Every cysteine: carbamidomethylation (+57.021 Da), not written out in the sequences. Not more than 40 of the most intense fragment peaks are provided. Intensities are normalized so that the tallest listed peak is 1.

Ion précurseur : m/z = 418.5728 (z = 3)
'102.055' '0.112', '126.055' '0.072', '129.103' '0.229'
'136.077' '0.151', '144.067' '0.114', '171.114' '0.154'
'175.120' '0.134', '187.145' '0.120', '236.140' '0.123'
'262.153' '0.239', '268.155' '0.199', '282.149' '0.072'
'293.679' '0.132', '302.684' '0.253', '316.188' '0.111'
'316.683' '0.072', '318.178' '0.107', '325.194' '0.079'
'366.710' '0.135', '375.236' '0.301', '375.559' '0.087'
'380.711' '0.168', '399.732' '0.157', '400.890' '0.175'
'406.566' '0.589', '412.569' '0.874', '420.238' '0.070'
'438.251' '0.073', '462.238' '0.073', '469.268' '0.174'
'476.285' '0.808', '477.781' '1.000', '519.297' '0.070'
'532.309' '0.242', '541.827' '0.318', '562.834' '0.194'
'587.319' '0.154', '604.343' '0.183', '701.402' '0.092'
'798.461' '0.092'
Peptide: (+42.01)-EKRPPQTLSR (90%)
Calculated mass: 1252.6888 Da
Precursor mass error: +6.2 ppm
Explained intensity: 63%
Observed mass: 1252.697 Da
Ions assigned:
'102.055' '0.112' imm(E), '126.055' '0.072' unassigned, '129.103' '0.229' unassigned
'136.077' '0.151' unassigned, '144.067' '0.114' a1, '171.114' '0.154' unassigned
'175.120' '0.134' y1, '187.145' '0.120' unassigned, '236.140' '0.123' unassigned
'262.153' '0.239' y2, '268.155' '0.199' b4-H2O++, '282.149' '0.072' b2-H2O
'293.679' '0.132' unassigned, '302.684' '0.253' unassigned, '316.188' '0.111' unassigned
'316.683' '0.072' b5-H2O++, '318.178' '0.107' unassigned, '325.194' '0.079' unassigned
'366.710' '0.135' unassigned, '375.236' '0.301' y3, '375.559' '0.087' unassigned
'380.711' '0.168' b6-H2O++, '399.732' '0.157' y7++, '400.890' '0.175' unassigned
'406.566' '0.589' unassigned, '412.569' '0.874' precursor-H2O+++, '420.238' '0.070' unassigned
'438.251' '0.073' b3-H2O, '462.238' '0.073' unassigned, '469.268' '0.174' y8-NH3++
'476.285' '0.808' y4, '477.781' '1.000' y8++, '519.297' '0.070' unassigned
'532.309' '0.242' unassigned, '541.827' '0.318' y9++, '562.834' '0.194' unassigned
'587.319' '0.154' y5-NH3, '604.343' '0.183' y5, '701.402' '0.092' y6
'798.461' '0.092' y7

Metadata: Species of origin: Homo sapiens. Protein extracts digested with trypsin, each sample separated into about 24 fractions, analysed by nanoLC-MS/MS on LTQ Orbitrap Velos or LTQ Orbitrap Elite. Protease: trypsin. The peptide ions were fragmented by HCD.